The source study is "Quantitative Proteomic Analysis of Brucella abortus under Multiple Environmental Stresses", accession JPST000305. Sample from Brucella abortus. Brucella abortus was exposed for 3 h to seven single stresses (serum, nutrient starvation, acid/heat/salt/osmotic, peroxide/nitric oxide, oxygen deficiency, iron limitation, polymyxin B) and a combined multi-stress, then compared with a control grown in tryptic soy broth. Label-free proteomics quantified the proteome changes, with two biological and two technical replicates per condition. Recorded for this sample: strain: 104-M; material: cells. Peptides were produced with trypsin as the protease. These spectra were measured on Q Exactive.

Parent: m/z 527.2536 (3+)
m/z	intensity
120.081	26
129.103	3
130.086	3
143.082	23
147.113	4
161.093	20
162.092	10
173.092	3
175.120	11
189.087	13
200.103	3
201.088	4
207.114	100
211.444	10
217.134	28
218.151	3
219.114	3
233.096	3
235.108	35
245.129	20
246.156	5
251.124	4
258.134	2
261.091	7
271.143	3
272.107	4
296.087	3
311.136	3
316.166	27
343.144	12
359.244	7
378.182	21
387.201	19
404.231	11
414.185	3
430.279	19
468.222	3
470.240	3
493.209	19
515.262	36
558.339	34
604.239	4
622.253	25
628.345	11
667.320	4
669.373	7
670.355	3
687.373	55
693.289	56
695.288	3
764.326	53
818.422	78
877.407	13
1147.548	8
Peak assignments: 147.113 -> y1 +K | 218.151 -> y2 +A | 378.182 -> y3 +C[Carbamidomethyl] | 493.209 -> y4 +D | 622.253 -> y5 +E | 693.289 -> y6 +A | 764.326 -> y7 +A | 877.407 -> y8 +I | 1147.548 -> y11 +AAQ | 189.087 -> b2 +ST | 129.103 -> y1-H2O | 130.086 -> y1-NH3 | 604.239 -> y5-H2O | 161.093 -> a2 | 271.143 -> AAQ internal | 316.166 -> PFA internal | 387.201 -> PFAA internal | 515.262 -> PFAAQ internal | 628.345 -> PFAAQI internal | 120.081 -> immonium F
Putative peptide: STPFAAQIAAEDC[Carbamidomethyl]AK
How sure: high
PTMs: carbamidomethylation on C13 | Chemical formula: C67H106N18O24S | Error: +2.6 ppm | Explained intensity: 41% | Bond coverage: 10 of 14 | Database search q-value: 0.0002 | Species: Brucella abortus | Observed mass: 1578.739 Da | Order not shown by the fragments: S1-T2, P3-F4, A5-Q7
Probably mixed in: SFMEQALAR (2+, m/z 526.76): 175.120 -> y1 | 235.108 -> b2 | 246.156 -> y2 | 359.244 -> y3 | 430.279 -> y4 | 558.339 -> y5 | 818.422 -> y7